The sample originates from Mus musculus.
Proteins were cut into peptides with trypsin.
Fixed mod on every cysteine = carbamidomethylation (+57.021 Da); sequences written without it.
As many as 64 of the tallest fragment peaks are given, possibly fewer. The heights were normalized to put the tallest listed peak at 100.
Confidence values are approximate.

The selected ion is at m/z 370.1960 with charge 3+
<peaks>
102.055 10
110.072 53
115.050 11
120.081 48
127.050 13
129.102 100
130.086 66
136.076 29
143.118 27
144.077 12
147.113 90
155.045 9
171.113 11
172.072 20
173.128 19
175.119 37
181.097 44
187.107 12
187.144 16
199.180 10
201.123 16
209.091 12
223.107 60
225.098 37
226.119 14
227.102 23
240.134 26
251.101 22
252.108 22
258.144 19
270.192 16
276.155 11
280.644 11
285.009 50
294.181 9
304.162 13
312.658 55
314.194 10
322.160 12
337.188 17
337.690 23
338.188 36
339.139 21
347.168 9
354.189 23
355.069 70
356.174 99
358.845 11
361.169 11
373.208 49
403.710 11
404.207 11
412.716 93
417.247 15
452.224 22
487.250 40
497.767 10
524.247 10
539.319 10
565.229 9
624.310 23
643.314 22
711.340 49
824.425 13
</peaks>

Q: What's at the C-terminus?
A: K = lysine.

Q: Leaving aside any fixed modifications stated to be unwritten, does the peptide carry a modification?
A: No reportable modification.

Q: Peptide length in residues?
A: Its length is 10 residues.

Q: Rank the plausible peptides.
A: NGLLSHNPEK
ID confidence: 99%

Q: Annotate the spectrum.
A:
mz,ion
102.06,immonium E
110.07,immonium H
129.10,y1-H2O+
130.09,y1-NH3+
143.12,internal GL-CO
144.08,a2+
147.11,y1+
155.05,b2-NH3+
171.11,internal GL
172.07,b2+
173.13,internal LS-CO
187.11,y3++
201.12,internal LS
209.09,internal PE-H2O
225.10,internal SH
227.10,internal PE
252.11,internal HN
258.14,y2-H2O+
276.16,y2+
312.66,y5++
339.14,internal SHN
347.17,y6-H2O++
356.17,y6++
373.21,y3+
403.71,y7-H2O++
404.21,y7-NH3++
412.72,y7++
452.22,internal LSHN
487.25,y4+
497.77,y9++
624.31,y5+
711.34,y6+
824.43,y7+